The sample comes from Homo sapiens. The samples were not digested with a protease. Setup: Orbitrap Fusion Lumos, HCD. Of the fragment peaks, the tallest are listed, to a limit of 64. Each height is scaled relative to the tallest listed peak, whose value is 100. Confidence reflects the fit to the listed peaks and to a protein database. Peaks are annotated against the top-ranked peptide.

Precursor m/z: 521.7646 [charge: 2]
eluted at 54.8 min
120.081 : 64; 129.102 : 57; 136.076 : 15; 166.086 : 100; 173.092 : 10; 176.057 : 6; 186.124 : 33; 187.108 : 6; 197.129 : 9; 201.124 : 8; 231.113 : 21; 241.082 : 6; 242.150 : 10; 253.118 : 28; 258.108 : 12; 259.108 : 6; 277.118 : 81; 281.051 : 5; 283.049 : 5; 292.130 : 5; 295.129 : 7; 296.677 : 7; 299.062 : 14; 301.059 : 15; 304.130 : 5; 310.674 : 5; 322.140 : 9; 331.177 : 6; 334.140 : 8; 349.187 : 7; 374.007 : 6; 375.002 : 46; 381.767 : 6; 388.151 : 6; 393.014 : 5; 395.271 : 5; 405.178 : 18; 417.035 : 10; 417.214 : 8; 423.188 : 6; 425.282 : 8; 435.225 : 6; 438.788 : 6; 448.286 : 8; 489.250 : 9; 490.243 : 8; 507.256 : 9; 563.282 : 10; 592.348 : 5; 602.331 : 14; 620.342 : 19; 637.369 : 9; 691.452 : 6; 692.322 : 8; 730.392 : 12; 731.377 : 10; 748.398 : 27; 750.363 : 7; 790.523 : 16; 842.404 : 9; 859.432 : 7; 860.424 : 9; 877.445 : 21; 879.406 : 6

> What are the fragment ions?
166.086 -> y1+; 295.129 -> y2+; 423.188 -> y3+; 186.124 -> b2+; 349.187 -> b3+; 507.256 -> b5+; 620.342 -> b6+; 310.674 -> b6++; 748.398 -> b7+; 877.445 -> b8+; 277.118 -> y2-H2O+; 405.178 -> y3-H2O+; 331.177 -> b3-H2O+; 489.250 -> b5-H2O+; 602.331 -> b6-H2O+; 730.392 -> b7-H2O+; 731.377 -> b7-NH3+; 859.432 -> b8-H2O+; 592.348 -> a6+; 242.150 -> int LQ; 258.108 -> int QE; 304.130 -> int YGT-H2O; 322.140 -> int YGT; 435.225 -> int YGTL; 120.081 -> immonium F; 136.076 -> immonium Y

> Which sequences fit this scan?
GKYGTLQEF, probability 0.99

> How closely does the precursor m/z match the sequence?
With a calculated m/z of 521.7638, the error comes to +1.5 ppm.

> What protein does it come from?
Paired amphipathic helix protein Sin3b (SIN3B, O75182), residues 300 to 308.

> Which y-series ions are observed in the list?
y1, y2 and y3.